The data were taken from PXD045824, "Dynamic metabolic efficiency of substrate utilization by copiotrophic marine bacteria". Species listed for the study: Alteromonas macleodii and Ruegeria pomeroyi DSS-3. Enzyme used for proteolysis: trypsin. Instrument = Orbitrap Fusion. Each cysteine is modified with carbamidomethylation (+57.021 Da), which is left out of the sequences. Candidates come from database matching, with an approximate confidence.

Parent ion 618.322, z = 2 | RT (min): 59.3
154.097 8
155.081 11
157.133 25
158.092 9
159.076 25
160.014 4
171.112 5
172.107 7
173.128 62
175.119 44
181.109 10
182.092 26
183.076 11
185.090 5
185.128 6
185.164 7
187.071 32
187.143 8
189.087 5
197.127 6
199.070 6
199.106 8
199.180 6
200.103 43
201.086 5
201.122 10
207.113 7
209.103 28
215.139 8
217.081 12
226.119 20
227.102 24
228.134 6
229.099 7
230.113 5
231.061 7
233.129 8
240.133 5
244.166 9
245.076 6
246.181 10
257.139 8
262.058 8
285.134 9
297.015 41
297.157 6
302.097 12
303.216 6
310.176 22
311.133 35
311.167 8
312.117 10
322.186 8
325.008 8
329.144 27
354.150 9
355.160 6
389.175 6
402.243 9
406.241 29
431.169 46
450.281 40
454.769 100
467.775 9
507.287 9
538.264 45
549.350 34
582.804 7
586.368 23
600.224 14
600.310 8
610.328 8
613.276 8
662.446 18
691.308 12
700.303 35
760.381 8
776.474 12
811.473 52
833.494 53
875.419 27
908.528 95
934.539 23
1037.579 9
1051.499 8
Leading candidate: ADDTGNLVFRK (very strong, 99%)
Modified residues: none
Elemental formula: C53H86N16O18
Share of listed intensity explained: 16%
Bonds covered: 8 of 10
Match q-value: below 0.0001
Protein match: 3-oxoadipate CoA-succinyl transferase, alpha subunit (dxnG, Q5LNX1)
Neutral mass: 1234.629 Da
Order taken from the database: N6-L7, R10-K11
Fragment annotation: a2+ (159.076) | b2+ (187.071) | b3+ (302.097) | y2+ (303.216) | y3+ (450.281) | y8++ (467.775) | y4+ (549.350) | y10++ (582.804) | y6+ (776.474) | y7+ (833.494) | y8+ (934.539)